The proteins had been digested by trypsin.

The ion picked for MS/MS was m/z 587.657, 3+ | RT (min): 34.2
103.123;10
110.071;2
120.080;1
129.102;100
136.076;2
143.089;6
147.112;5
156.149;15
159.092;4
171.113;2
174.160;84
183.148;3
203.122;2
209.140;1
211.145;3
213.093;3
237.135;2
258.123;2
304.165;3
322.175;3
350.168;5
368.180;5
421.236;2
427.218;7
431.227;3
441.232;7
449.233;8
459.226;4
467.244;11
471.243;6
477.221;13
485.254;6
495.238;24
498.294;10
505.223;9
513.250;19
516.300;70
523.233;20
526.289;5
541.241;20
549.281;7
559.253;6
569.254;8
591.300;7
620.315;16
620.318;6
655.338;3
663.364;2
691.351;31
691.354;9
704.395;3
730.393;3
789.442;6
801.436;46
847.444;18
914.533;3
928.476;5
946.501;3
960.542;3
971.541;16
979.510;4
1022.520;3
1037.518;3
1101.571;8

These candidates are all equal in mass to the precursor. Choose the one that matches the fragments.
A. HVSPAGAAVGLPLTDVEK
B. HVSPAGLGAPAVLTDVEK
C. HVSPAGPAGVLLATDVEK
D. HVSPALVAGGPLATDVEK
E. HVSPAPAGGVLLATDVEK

Answer: A
Compare the matched b and y ions: 12 for A, 6 for B, 4 for C, 3 for D and 3 for E.

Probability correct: 0.99
Explained peaks:
129.102	y1-H2O+
801.436	y7+
691.351	b8+
847.444	b10+
620.315	b7+
971.541	y9+
591.300	y5+
549.281	b6+
427.218	internal-PLTD
147.112	y1+
526.289	internal-PLTDV
704.395	y6+
960.542	b11+
914.533	y8+
237.135	b2+
110.071	immonium H
209.140	a2+